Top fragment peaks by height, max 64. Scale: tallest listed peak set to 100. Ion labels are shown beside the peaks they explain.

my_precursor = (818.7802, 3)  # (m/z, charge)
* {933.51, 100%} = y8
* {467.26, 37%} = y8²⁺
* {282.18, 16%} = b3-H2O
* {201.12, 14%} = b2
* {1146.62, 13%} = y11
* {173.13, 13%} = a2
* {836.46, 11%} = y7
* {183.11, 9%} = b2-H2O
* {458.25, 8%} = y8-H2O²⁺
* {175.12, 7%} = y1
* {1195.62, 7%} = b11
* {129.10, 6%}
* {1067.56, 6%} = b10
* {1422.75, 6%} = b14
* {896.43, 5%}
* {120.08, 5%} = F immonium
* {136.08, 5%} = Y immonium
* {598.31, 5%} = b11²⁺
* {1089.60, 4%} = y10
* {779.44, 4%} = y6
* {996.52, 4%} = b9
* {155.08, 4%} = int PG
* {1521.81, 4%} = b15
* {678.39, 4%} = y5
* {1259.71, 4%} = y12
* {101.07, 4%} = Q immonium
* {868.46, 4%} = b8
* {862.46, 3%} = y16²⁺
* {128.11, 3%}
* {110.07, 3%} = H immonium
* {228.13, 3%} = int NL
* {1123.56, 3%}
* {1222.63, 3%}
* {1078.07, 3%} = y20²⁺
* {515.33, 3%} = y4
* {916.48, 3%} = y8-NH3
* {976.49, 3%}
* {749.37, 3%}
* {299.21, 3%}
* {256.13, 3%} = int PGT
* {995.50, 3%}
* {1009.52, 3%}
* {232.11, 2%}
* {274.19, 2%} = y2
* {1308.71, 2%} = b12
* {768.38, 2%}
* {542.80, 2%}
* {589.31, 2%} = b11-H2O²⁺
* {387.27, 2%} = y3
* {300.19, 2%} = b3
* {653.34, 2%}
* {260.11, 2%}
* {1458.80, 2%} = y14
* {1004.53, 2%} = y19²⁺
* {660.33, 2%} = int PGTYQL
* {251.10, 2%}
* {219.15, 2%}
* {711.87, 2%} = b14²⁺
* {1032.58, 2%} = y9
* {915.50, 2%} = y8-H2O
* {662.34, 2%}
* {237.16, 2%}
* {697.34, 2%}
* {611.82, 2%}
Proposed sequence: VTVFGNLHQAQLGGVPGTYQLVR
Chance of being right: 0.99
Other contenders: none in contention
Mods: none
Elemental formula: C111H176N32O31
Monoisotopic mass: 2453.3179 Da
Mass error: +0.3 ppm
Share of listed intensity explained: 86%
Bond coverage: 19 of 22
From protein: Nuclear pore complex protein Nup93 (NUP93, Q8N1F7)
Residues: 272-294
Neutral mass: 2453.319 Da

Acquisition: The sample is from Homo sapiens. Conditions of this sample: material: ejaculated spermatozoa. Fragmentation technique: HCD.